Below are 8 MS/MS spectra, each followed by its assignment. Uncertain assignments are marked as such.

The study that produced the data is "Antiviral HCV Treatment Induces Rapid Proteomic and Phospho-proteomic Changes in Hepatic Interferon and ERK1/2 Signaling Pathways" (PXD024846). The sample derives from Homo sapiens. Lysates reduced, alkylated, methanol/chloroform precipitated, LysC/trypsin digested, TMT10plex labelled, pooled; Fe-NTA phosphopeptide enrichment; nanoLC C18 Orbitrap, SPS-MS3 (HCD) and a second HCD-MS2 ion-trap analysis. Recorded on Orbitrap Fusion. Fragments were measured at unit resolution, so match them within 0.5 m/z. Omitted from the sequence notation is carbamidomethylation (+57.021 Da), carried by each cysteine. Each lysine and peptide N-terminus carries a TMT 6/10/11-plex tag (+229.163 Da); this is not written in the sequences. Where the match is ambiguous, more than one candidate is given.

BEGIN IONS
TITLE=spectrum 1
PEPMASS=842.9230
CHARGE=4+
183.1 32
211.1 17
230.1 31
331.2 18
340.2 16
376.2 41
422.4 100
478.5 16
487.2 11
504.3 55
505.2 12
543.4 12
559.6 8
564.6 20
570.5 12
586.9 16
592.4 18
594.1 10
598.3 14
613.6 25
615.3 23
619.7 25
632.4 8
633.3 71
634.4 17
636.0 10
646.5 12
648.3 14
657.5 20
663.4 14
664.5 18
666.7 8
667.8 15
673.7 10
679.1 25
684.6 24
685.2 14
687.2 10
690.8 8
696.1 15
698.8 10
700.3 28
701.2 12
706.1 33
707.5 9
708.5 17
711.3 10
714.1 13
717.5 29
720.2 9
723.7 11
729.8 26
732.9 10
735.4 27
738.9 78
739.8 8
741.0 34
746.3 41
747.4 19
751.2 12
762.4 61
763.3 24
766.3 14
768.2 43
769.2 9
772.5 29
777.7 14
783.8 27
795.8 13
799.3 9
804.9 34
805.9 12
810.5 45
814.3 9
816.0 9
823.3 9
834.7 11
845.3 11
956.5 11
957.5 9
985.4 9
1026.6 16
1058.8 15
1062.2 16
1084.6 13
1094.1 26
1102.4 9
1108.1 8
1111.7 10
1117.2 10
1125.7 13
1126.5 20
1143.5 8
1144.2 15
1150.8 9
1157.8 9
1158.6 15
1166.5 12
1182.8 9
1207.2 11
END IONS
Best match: T[Phospho]PEEM[Oxidation]KHSQSM[Oxidation]IEDAQLPLEQK 40% / TPEEM[Oxidation]KHS[Phospho]QSM[Oxidation]IEDAQLPLEQK 40% / TPEEM[Oxidation]KHSQS[Phospho]M[Oxidation]IEDAQLPLEQK 20%
Positional isomers that this scan does not fully resolve.
Protein's organism: Homo sapiens
Ion assignments for the first candidate: y1 at 376.2 | y5^2+ at 422.4 | y2 at 504.3 | y2 iso1 at 505.2 | y3 at 633.3 | y3 iso1 at 634.4 | b6^2+ or y9^2+ at 636.0 | b8-98^2+ at 698.8 | b14-98^3+ at 706.1 | b14^3+ at 738.9 | y4 at 746.3 | y4 iso1 at 747.4 | b15^3+ at 762.4 | b4 at 766.3 | y6 at 956.5 | b12^2+ at 985.4 | y7 at 1084.6 | b15-98^2+ at 1094.1 | b16^2+ at 1207.2

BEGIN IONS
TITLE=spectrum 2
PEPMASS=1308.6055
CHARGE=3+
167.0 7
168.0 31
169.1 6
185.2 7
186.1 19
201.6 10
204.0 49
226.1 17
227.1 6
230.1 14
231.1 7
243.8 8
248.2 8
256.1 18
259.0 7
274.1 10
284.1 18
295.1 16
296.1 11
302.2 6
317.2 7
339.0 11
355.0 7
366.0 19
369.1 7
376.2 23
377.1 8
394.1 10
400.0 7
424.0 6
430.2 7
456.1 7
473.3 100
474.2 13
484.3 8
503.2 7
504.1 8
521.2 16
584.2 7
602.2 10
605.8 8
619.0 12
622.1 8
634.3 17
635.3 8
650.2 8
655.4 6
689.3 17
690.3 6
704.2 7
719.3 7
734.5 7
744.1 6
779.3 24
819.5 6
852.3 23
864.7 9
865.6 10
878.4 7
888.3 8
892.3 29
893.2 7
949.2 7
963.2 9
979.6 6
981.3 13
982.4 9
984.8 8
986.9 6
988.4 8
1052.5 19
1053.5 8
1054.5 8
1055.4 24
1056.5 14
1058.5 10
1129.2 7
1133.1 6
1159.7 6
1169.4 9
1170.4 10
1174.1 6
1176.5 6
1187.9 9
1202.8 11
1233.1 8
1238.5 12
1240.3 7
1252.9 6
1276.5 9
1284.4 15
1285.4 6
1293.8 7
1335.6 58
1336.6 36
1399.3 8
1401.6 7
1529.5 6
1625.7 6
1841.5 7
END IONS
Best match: SEGFELYNNSTQNGSPES[Phospho]PQLPWAEYSEPK 50% / SEGFELYNNSTQNGS[Phospho]PESPQLPWAEYSEPK 35% / SEGFELYNNS[Phospho]TQNGSPESPQLPWAEYSEPK 10%
Positional isomers that this scan does not fully resolve.
Protein's organism: Homo sapiens
Ion assignments for the first candidate: b1 at 317.2 | y1 at 376.2 | y1 iso1 at 377.1 | y2 at 473.3 | y2 iso1 at 474.2 | b3 at 503.2 | y3-18 at 584.2 | y3 at 602.2 | b4 at 650.2 | y4 at 689.3 | y4 iso1 at 690.3 | b5 at 779.3 | y5 at 852.3 | b6 at 892.3 | b6 iso1 at 893.2 | y6 at 981.3 | y6 iso1 at 982.4 | y7 at 1052.5 | y7 iso1 at 1053.5 | b7 at 1055.4 | b7 iso1 at 1056.5 | b8 at 1169.4 | y8 at 1238.5 | y9 at 1335.6 | y9 iso1 at 1336.6

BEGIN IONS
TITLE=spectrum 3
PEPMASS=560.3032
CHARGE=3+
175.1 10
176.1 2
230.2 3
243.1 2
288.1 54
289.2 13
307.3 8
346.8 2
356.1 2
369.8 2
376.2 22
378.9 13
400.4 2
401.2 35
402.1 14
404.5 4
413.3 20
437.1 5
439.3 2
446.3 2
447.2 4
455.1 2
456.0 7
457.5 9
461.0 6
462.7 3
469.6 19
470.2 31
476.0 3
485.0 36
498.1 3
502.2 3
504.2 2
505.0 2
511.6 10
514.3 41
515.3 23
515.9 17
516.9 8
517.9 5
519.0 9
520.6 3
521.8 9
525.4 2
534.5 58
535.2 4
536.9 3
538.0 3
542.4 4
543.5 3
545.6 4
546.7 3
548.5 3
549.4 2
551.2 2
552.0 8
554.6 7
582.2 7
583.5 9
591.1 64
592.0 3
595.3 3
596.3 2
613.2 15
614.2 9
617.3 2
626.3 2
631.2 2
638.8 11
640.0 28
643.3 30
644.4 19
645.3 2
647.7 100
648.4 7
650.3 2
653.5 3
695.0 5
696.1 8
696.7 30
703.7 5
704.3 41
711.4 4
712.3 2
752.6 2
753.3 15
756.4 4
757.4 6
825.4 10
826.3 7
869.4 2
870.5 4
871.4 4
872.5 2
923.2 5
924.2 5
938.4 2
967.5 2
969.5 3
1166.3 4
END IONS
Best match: GLGS[Phospho]SPDLELLLR 55% / GLGSS[Phospho]PDLELLLR 45%
Positional isomers that this scan does not fully resolve.
Protein's organism: Homo sapiens
Ion assignments for the first candidate: y1 at 175.1 | y2 at 288.1 | y6^2+ at 378.9 | y3 at 401.2 | b7-98^2+ at 413.3 | b8-98^2+ at 470.2 | y8^2+ at 485.0 | y4 at 514.3 | b9-98^2+ at 534.5 | b9^2+ at 583.5 | b10-98^2+ or y11-98^2+ at 591.1 | b5-98 at 613.2 | b10^2+ or y11^2+ at 640.0 | y5 at 643.3 | b11-98^2+ or y12-98^2+ at 647.7 | y12^2+ or b11^2+ at 696.7 | b12-98^2+ at 704.3 | b5 at 711.4 | b5 iso1 at 712.3 | b12^2+ at 753.3 | y6 at 756.4 | b7-98 at 825.4 | b7 at 923.2 | b8-98 at 938.4

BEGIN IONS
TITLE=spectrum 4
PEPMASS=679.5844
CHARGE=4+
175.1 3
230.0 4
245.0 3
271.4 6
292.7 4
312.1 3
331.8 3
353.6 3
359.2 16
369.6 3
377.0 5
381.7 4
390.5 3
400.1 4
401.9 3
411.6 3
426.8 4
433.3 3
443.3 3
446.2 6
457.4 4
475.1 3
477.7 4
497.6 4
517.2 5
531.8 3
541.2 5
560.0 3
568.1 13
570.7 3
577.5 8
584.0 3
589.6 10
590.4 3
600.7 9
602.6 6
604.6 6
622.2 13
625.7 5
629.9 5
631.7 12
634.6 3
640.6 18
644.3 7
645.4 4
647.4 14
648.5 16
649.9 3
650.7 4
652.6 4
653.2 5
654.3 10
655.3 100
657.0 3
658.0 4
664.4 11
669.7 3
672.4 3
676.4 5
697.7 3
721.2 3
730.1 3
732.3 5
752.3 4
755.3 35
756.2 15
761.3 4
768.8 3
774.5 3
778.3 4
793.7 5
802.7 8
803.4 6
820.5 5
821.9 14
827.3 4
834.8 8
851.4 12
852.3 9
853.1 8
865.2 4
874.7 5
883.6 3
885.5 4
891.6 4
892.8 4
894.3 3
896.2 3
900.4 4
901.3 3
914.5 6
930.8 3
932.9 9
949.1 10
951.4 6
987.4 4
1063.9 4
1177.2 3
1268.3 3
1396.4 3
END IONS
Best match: EPLADPPPM[Oxidation]RHS[Phospho]LPSTFASSPR 95%
Protein's organism: Homo sapiens
Order taken from the database: E1-D5, P6-T16, S19-P21
Ion assignments: y1 at 175.1 | y3 or b1 at 359.2 | y4 at 446.2 | y5 at 517.2 | y17-18^3+ at 648.5 | y17^3+ at 654.3 | prec-98^4+ at 655.3 | y6 at 664.4 | b5 at 755.3 | b5 iso1 at 756.2 | b12-98^2+ at 778.3 | b14^2+ or y16^2+ at 932.9 | y9 or b7 at 949.1

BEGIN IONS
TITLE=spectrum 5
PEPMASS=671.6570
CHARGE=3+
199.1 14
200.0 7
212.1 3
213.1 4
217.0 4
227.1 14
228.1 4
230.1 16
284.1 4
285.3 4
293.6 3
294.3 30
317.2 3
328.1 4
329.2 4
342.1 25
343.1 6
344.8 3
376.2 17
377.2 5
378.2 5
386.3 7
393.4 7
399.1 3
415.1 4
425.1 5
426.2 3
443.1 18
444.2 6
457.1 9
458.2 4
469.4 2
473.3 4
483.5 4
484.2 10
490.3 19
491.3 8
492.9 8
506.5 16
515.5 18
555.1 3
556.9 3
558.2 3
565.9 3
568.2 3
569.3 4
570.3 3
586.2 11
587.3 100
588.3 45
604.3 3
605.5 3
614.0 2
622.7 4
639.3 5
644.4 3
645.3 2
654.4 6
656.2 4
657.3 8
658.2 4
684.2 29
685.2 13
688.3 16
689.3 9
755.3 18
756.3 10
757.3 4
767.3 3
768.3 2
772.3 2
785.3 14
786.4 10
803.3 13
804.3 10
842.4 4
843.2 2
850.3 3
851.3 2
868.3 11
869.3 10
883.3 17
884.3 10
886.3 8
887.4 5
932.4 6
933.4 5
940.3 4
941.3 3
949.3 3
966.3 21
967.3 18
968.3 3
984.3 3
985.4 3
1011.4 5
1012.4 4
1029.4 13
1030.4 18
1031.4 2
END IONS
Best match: SS[Phospho]AEAQTPEDTPNK 55% / S[Phospho]SAEAQTPEDTPNK 40%
Positional isomers that this scan does not fully resolve.
Protein's organism: Homo sapiens
Ion assignments for the first candidate: y3^2+ at 294.3 | y1 at 376.2 | y1 iso1 at 377.2 | b3-98 at 457.1 | y2-17 at 473.3 | y2 at 490.3 | y2 iso1 at 491.3 | y7^2+ at 515.5 | b3 at 555.1 | y3-18 at 569.3 | b4-98 at 586.2 | y3 at 587.3 | y3 iso1 at 588.3 | b5-98 at 657.3 | b5-98 iso1 at 658.2 | b4 at 684.2 | b4 iso1 at 685.2 | y4 at 688.3 | y4 iso1 at 689.3 | b5 at 755.3 | b5 iso1 at 756.3 | b6-98 or y5-18 at 785.3 | y5 at 803.3 | b6 at 883.3 | b6 iso1 at 884.3 | b7-98 at 886.3 | b7-98 iso1 at 887.4 | y6 at 932.4 | y6 iso1 at 933.4 | b7-18 at 966.3 | b7 at 984.3 | y7 at 1029.4

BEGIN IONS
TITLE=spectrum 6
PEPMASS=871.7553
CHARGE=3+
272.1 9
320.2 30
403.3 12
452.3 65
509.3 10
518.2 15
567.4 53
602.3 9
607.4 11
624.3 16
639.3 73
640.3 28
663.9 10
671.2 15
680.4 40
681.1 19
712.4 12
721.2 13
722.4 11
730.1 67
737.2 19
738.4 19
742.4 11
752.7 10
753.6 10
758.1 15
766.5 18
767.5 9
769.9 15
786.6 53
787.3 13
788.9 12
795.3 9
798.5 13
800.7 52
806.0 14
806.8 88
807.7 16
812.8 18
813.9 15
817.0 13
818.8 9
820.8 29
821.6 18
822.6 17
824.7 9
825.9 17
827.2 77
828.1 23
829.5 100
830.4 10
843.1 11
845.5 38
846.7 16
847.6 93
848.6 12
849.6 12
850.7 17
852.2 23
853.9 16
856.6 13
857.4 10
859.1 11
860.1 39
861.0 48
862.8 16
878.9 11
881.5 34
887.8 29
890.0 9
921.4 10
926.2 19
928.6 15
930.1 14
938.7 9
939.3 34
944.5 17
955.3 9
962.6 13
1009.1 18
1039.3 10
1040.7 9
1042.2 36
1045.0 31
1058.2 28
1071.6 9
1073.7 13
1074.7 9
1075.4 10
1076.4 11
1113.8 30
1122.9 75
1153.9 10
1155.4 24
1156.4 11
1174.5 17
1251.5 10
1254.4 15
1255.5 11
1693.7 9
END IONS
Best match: GRLTPS[Phospho]PDIIVLSDNEASS[Phospho]PR 55% / GRLT[Phospho]PSPDIIVLSDNEASS[Phospho]PR 30% / GRLTPS[Phospho]PDIIVLSDNEAS[Phospho]SPR 10%
Positional isomers that this scan does not fully resolve.
Protein's organism: Homo sapiens
Ion assignments for the first candidate: y2 at 272.1 | b8^2+ at 567.4 | b4-18 at 639.3 | b4-18 iso1 at 640.3 | b10^2+ at 680.4 | b11-98^2+ at 681.1 | b11^2+ at 730.1 | y7-98 at 742.4 | b12^2+ at 786.6 | y14^2+ at 798.5 | y16-98^2+ at 881.5 | b14^2+ at 887.8 | b6 at 921.4 | y17-98^2+ or y16^2+ at 930.1 | b15^2+ or y9-98 at 944.5 | y8 at 955.3 | b16^2+ at 1009.1 | b18-98^2+ at 1039.3 | y9 at 1042.2 | b17^2+ at 1045.0 | b19-98^2+ at 1122.9 | y11 at 1254.4 | y11 iso1 at 1255.5

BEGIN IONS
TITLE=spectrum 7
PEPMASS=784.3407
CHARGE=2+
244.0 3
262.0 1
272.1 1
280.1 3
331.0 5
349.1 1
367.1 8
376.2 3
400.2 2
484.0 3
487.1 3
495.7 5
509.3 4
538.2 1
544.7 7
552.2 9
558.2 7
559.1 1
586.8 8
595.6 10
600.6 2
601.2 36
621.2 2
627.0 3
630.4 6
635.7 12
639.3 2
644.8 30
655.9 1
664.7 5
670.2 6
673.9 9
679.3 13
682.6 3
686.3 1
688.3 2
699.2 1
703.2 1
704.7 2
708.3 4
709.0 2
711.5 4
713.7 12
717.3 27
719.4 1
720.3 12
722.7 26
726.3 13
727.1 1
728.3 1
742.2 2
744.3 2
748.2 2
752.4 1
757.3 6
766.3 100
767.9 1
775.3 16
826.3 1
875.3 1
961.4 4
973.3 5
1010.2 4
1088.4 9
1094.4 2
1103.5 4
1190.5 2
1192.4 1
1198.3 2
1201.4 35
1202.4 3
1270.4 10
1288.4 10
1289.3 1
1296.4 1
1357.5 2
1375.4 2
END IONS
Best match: GLSAS[Phospho]TM[Oxidation]DLSSSS 85% / GLSAST[Phospho]M[Oxidation]DLSSSS 10%
Positional isomers that this scan does not fully resolve.
Protein's organism: Homo sapiens
Order taken from the database: G1-L2, S5-T6
Ion assignments for the first candidate: y3 at 280.1 | y4 at 367.1 | b2 at 400.2 | b3 at 487.1 | b4 at 558.2 | b4 iso1 at 559.1 | b6-98 at 728.3 | y7 at 742.2 | prec-18^2+ at 775.3 | b6 at 826.3 | b7-98 at 875.3 | b7 at 973.3 | y9 at 1010.2 | b8 at 1088.4 | b9-98 at 1103.5 | b10-98 at 1190.5 | b9 at 1201.4 | b9 iso1 at 1202.4 | b10-18 at 1270.4 | b10 at 1288.4 | b10 iso1 at 1289.3 | b11-18 at 1357.5 | b11 at 1375.4

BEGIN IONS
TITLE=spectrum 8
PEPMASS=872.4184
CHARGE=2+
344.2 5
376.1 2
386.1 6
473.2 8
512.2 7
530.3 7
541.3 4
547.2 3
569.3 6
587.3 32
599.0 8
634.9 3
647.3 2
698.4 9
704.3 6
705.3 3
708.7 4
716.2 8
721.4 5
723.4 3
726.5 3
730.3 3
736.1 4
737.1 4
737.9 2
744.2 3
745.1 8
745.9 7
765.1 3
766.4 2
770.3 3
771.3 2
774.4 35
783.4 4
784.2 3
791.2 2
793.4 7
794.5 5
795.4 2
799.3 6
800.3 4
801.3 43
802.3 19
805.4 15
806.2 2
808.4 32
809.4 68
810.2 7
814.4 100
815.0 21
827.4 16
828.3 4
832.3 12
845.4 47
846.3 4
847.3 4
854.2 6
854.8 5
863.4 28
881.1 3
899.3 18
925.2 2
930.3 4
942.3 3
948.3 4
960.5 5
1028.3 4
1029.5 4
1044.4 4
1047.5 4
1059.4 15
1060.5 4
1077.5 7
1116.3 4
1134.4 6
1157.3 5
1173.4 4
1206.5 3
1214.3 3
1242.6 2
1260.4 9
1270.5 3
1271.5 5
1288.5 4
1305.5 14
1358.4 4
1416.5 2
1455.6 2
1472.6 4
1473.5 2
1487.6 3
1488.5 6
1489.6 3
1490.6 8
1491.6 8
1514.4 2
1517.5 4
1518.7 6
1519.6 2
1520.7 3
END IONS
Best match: RGS[Phospho]SSDEEGGPK 90% / RGSS[Phospho]SDEEGGPK 5%
Positional isomers that this scan does not fully resolve.
Protein's organism: Homo sapiens
Order taken from the database: G2-S3
Ion assignments for the first candidate: y1 at 376.1 | b1 at 386.1 | y2 at 473.2 | y3 at 530.3 | y4-18 at 569.3 | y4 at 587.3 | y5-18 at 698.4 | y5 at 716.2 | b6-98 at 801.3 | b6-98 iso1 at 802.3 | y6-18 at 827.4 | y6 at 845.4 | y6 iso1 at 846.3 | prec-18^2+ at 863.4 | b6 at 899.3 | b7-98 at 930.3 | y7-18 at 942.3 | y7 at 960.5 | b7 at 1028.3 | y8-18 at 1029.5 | b8-98 at 1059.4 | b8-98 iso1 at 1060.5 | b9-98 at 1116.3 | y9 at 1134.4 | b8 at 1157.3 | b10-98 at 1173.4 | b9 at 1214.3 | y11-98 at 1260.4 | b11-98 at 1270.5 | b10 at 1271.5 | y11 at 1358.4